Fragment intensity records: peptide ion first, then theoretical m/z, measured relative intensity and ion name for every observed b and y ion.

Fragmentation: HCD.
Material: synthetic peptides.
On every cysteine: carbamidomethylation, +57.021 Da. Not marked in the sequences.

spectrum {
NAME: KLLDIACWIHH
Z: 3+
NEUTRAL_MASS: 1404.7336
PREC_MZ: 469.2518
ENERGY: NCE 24
# m/z (Th)  rel. int.  assignment
147.071  0.01  y2²⁺
156.077  0.35  y1
203.614  0.06  y3²⁺
235.652  0.01  b4²⁺
242.186  0.07  b2
292.194  0.02  b5²⁺
293.136  0.36  y2
296.653  0.24  y4²⁺
327.713  0.23  b6²⁺
355.270  0.06  b3
376.668  0.72  y5²⁺
406.220  0.65  y3
407.728  0.06  b7²⁺
412.187  0.34  y6²⁺
468.729  0.26  y7²⁺
470.297  0.53  b4
500.768  0.05  b8²⁺
526.243  0.15  y8²⁺
582.785  0.52  y9²⁺
583.381  0.98  b5
592.299  1.00  y4
625.839  0.10  b10²⁺
639.327  0.47  y10²⁺
654.419  0.63  b6
752.330  0.77  y5
814.449  0.27  b7
823.367  0.20  y6
936.451  0.02  y7
1000.528  0.06  b8
1051.478  0.05  y8
1113.613  0.02  b9
}

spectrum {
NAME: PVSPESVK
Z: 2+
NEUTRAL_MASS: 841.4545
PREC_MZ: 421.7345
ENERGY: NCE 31
# m/z (Th)  rel. int.  assignment
147.113  0.20  y1
197.128  0.29  b2
246.181  0.03  y2
280.158  0.02  y5²⁺
284.160  0.11  b3
333.213  0.11  y3
373.208  0.04  y7²⁺
510.256  0.02  b5
559.309  0.30  y5
646.341  1.00  y6
745.409  0.44  y7
}

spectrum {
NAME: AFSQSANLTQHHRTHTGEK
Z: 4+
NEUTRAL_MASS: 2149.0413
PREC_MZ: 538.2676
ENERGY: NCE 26
# m/z (Th)  rel. int.  assignment
147.113  0.01  y1
219.113  0.18  b2
306.145  0.03  b3
368.188  0.01  y9³⁺
410.874  0.01  y10³⁺
414.720  0.01  y7²⁺
434.225  0.01  y4
444.557  0.01  y11³⁺
482.252  0.01  y12³⁺
483.249  0.02  y8²⁺
520.266  0.04  y13³⁺
521.235  0.01  b5
527.262  0.01  b14³⁺
543.945  0.06  y14³⁺
551.779  0.02  y9²⁺
572.949  0.25  b15³⁺
572.956  0.25  y15³⁺
615.642  0.09  y16³⁺
615.808  0.02  y10²⁺
644.653  1.00  y17³⁺
666.332  0.10  y11²⁺
668.653  0.01  b18³⁺
672.331  0.01  y6
693.675  0.06  y18³⁺
722.874  0.05  y12²⁺
779.895  0.09  y13²⁺
815.414  0.09  y14²⁺
819.400  0.01  b8
858.919  0.43  b15²⁺
858.930  0.43  y15²⁺
922.959  0.01  y16²⁺
}

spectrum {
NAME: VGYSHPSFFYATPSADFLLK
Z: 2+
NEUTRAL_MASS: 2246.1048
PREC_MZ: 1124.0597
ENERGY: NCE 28
# m/z (Th)  rel. int.  assignment
147.113  0.08  y1
260.197  0.20  y2
320.160  0.01  b3
373.281  0.10  y3
407.193  0.01  b4
520.349  0.26  y4
544.251  1.00  b5
628.790  0.01  b11²⁺
635.376  0.07  y5
641.304  0.06  b6
679.314  0.03  b12²⁺
706.413  0.04  y6
728.336  0.07  b7
771.357  0.01  b14²⁺
793.445  0.02  y7
806.875  0.01  b15²⁺
852.438  0.08  y15²⁺
864.389  0.16  b16²⁺
875.405  0.15  b8
890.498  0.51  y8
920.967  0.21  y16²⁺
937.923  0.15  b17²⁺
964.483  0.10  y17²⁺
991.546  0.18  y9
994.465  0.15  b18²⁺
1022.473  0.20  b9
1046.015  0.05  y18²⁺
1051.007  0.05  b19²⁺
1062.583  0.18  y10
1074.526  0.07  y19²⁺
1185.536  0.13  b10
1225.646  0.16  y11
1256.573  0.17  b11
1357.621  0.31  b12
1372.715  0.13  y12
1519.783  0.04  y13
1606.815  0.05  y14
1612.743  0.02  b15
1703.868  0.40  y15
1727.770  0.04  b16
1874.838  0.01  b17
}

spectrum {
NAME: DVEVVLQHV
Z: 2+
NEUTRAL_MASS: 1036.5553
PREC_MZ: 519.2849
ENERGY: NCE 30
# m/z (Th)  rel. int.  assignment
118.086  0.02  y1
215.103  0.99  b2
248.648  0.01  y4²⁺
255.145  0.76  y2
298.182  0.12  y5²⁺
344.145  0.97  b3
347.716  0.01  y6²⁺
383.204  0.30  y3
412.237  0.02  y7²⁺
443.214  0.35  b4
496.288  0.73  y4
542.282  0.09  b5
595.356  1.00  y5
655.366  0.02  b6
694.425  0.69  y6
823.467  0.89  y7
}

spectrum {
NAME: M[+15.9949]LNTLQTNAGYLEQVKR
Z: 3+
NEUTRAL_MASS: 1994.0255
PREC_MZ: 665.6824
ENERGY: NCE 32
# m/z (Th)  rel. int.  assignment
175.119  0.40  y1
261.127  0.67  b2
265.674  0.02  y4²⁺
303.214  0.23  y2
330.195  0.05  y5²⁺
375.170  0.27  b3
386.737  0.19  y6²⁺
402.282  0.19  y3
468.269  0.13  y7²⁺
476.217  0.23  b4
496.780  0.22  y8²⁺
530.341  0.42  y4
532.298  0.18  y9²⁺
589.320  0.26  y10²⁺
639.844  0.39  y11²⁺
659.383  0.76  y5
703.873  0.34  y12²⁺
717.360  0.07  b6
760.415  0.30  y13²⁺
772.468  0.78  y6
810.939  0.23  y14²⁺
818.408  0.03  b7
867.960  0.31  y15²⁺
924.502  0.06  y16²⁺
932.451  0.01  b8
935.531  0.30  y7
992.552  1.00  y8
1060.509  0.05  b10
1063.589  0.42  y9
1177.632  0.34  y10
1278.680  0.40  y11
1406.739  0.14  y12
1519.823  0.02  y13
}

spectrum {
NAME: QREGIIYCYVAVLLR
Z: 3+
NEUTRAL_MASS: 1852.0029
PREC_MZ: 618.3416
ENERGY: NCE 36
# m/z (Th)  rel. int.  assignment
175.119  0.21  y1
285.167  0.02  b2
288.203  0.09  y2
292.661  0.01  b5²⁺
349.203  0.02  b6²⁺
401.287  0.17  y3
414.210  0.01  b3
430.735  0.02  b7²⁺
471.231  0.07  b4
500.355  0.32  y4
510.750  0.02  b8²⁺
571.393  1.00  y5
584.315  0.47  b5
670.461  0.64  y6
697.399  0.57  b6
833.524  0.55  y7
860.462  0.28  b7
993.555  0.29  y8
1020.493  0.14  b8
1156.618  0.17  y9
1183.556  0.06  b9
}

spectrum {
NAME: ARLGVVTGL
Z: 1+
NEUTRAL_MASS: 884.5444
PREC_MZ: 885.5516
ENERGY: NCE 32
# m/z (Th)  rel. int.  assignment
228.146  1.00  b2
290.171  0.60  y3
389.239  0.48  y4
497.319  0.54  b5
596.388  0.40  b6
658.413  0.38  y7
697.436  0.32  b7
754.457  0.43  b8
}

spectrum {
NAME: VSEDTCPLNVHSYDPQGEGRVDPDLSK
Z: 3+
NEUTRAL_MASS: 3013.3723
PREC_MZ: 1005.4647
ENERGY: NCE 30
# m/z (Th)  rel. int.  assignment
147.113  0.13  y1
187.108  0.09  b2
234.145  0.37  y2
347.229  0.25  y3
431.177  0.13  b4
493.767  0.03  y9²⁺
532.225  0.05  b5
559.309  1.00  y5
692.256  0.10  b6
699.355  0.88  y13²⁺
881.916  0.10  y16²⁺
950.445  0.32  y17²⁺
986.527  0.10  y9
1016.435  0.04  b9
1057.001  0.13  y19²⁺
1113.543  0.05  y20²⁺
1115.504  0.04  b10
1162.069  0.54  y21²⁺
1172.591  0.14  y11
1228.543  0.25  b22²⁺
1242.085  0.09  y22²⁺
1252.563  0.04  b11
1292.608  0.05  y23²⁺
1350.122  0.10  y24²⁺
1397.702  0.38  y13
1617.685  0.09  b14
}